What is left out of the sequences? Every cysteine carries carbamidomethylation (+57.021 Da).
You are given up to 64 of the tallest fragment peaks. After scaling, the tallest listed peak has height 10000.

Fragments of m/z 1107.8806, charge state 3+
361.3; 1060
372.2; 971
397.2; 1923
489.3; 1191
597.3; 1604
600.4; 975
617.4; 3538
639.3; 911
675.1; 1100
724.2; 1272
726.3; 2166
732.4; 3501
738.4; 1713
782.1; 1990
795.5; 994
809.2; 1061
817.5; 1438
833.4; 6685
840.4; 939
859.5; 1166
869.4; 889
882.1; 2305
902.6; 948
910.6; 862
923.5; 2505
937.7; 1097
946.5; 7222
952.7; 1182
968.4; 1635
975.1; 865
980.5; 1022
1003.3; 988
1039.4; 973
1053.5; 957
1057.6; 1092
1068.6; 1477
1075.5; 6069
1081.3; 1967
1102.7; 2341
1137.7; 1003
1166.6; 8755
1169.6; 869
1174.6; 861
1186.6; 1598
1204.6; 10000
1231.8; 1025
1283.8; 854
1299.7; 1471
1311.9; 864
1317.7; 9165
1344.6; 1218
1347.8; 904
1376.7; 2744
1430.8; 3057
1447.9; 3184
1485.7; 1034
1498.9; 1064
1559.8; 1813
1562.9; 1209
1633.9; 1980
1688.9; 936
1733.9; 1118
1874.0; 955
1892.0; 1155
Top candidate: VVVHM[Oxidation]GVGQGGEPLADAEEIIEEITDQQSVR
ID confidence: 99%
Close rivals: -
Modifications: oxidation on M5 | Molecular formula: C140H229N39O52S | Calculated mass: 3320.6195 Da | Precursor error: +0.2 ppm | Bond coverage: 21 of 30 | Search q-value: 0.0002 | Measured neutral mass: 3320.620 Da
Assigned peaks:
  361.3 y3
  489.3 y4
  600.4 y5-NH3
  617.4 y5
  639.3 b6
  732.4 y6
  738.4 b7
  782.1 b16²⁺
  795.5 b8
  817.5 b17²⁺
  833.4 y7
  882.1 b18²⁺
  923.5 b9
  937.7 b19-H2O²⁺ or y16²⁺
  946.5 y8
  980.5 b10
  1057.6 y9-H2O
  1075.5 y9
  1166.6 b12
  1186.6 y10-H2O
  1204.6 y10
  1283.8 y24-H2O²⁺
  1299.7 y11-H2O
  1317.7 y11
  1376.7 b14
  1430.8 y12
  1447.9 b15
  1559.8 y13
  1633.9 b17
  1688.9 y14
  1892.0 b19

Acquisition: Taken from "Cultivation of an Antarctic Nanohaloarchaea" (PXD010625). Experimental condition: run type: fraction series; organism: Candidatus Nanohaloarchaeum antarcticus with Halorubrum lacusprofundi (enrichment co-culture); material: cells (whole cell protein extract); extract: SDS-PAGE gel slice, in-gel trypsin digest; fraction: gel slice below 52 kDa. Proteolytic enzyme: trypsin. Mass spectrometer: Orbitrap Fusion Lumos. Expect fragment mass errors of up to 0.5 m/z.